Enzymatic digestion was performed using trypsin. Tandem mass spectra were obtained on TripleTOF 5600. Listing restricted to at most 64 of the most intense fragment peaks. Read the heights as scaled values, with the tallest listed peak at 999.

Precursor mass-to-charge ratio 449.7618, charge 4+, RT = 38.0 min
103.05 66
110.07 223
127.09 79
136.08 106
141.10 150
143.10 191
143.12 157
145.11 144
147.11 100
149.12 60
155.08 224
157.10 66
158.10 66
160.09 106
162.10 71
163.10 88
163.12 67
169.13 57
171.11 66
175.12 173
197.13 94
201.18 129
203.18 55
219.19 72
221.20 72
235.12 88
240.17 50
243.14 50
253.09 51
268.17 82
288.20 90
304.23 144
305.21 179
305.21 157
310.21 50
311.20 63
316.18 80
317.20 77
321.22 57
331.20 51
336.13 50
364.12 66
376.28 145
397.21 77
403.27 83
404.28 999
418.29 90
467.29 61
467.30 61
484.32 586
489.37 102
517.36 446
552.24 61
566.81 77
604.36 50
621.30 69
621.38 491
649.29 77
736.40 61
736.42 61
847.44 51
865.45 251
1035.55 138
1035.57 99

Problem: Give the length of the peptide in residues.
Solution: Number of residues: 13.

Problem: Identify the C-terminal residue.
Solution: Arginine, symbol R.

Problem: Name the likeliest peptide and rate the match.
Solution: {"[+304.2054]-VLFPGIEDHPVLR": 0.99}

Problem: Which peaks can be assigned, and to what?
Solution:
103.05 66 unknown
110.07 223 immonium H
127.09 79 PG-CO internal
136.08 106 unknown
141.10 150 unknown
143.10 191 unknown
143.12 157 GI-CO internal
145.11 144 unknown
147.11 100 unknown
149.12 60 unknown
155.08 224 PG internal
157.10 66 unknown
158.10 66 unknown
160.09 106 unknown
162.10 71 unknown
163.10 88 unknown
163.12 67 unknown
169.13 57 PV-CO internal
171.11 66 GI internal
175.12 173 y1
197.13 94 PV internal
201.18 129 unknown
203.18 55 unknown
219.19 72 unknown
221.20 72 unknown
235.12 88 unknown
240.17 50 unknown
243.14 50 unknown
253.09 51 DH internal
268.17 82 unknown
288.20 90 y2
304.23 144 unknown
305.21 179 unknown
305.21 157 whole tag
310.21 50 PVL internal
311.20 63 y5 2+
316.18 80 unknown
317.20 77 unknown
321.22 57 unknown
331.20 51 unknown
336.13 50 unknown
364.12 66 unknown
376.28 145 a1
397.21 77 PGIE internal
403.27 83 unknown
404.28 999 b1
418.29 90 unknown
467.29 61 unknown
467.30 61 unknown
484.32 586 y4
489.37 102 a2
517.36 446 b2
552.24 61 unknown
566.81 77 y10 2+
604.36 50 y5-NH3
621.30 69 unknown
621.38 491 y5
649.29 77 PGIEDH internal
736.40 61 unknown
736.42 61 unknown
847.44 51 y7-H2O
865.45 251 y7
1035.55 138 y9
1035.57 99 unknown

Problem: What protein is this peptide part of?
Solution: Plexin-A4 (Plxna4, Q80UG2), residues 1323 to 1335; it is shared, with other genes numbering 1.

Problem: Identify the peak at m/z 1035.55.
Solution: The peak at m/z 1035.55 belongs to y9, i.e. the last 9 residues (GIEDHPVLR), charge 1+.